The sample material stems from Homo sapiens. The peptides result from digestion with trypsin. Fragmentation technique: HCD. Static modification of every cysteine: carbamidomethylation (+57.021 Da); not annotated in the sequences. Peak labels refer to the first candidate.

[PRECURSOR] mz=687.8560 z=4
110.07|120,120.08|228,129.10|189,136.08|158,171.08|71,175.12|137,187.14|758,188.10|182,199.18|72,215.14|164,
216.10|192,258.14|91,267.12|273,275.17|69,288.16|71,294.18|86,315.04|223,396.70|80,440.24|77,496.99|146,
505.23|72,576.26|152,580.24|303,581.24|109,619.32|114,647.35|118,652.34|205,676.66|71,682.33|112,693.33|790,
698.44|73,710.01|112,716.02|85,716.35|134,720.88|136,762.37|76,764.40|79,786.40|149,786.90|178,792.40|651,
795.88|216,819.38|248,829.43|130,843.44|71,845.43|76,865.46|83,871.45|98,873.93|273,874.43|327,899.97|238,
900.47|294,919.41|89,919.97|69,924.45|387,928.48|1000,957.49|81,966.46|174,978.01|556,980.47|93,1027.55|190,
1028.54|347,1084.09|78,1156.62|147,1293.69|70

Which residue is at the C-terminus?
Arginine [R].

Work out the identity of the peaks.
175.12,y1
440.24,y3
829.43,y6
957.49,y7
1028.54,y8
1156.62,y9
1293.69,y10
647.35,y10²⁺
720.88,y11²⁺
786.40,y12²⁺
871.45,y14²⁺
899.97,y15²⁺
928.48,y16²⁺
619.32,y16³⁺
978.01,y17²⁺
652.34,y17³⁺
1027.55,y18²⁺
1084.09,y19²⁺
919.97,y16-NH3²⁺
267.12,a2
288.16,int. SSI
110.07,Imm-H
120.08,Imm-F
136.08,Imm-Y
786.90,y12²⁺ M+1
900.47,y15²⁺ M+1

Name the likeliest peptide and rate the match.
MYSSILVVGGGLMFHKAQEFLQHR (90%)

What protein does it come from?
Actin-related protein 8 (ACTR8, Q9H981), residues 531 to 554.

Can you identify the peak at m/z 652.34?
m/z 652.34 is identified as y17³⁺, representing the last 17 residues (VGGGLMFHKAQEFLQHR), charge 3+.

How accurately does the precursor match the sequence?
The theoretical value, m/z 687.8583, yields a relative error of -3.3 ppm.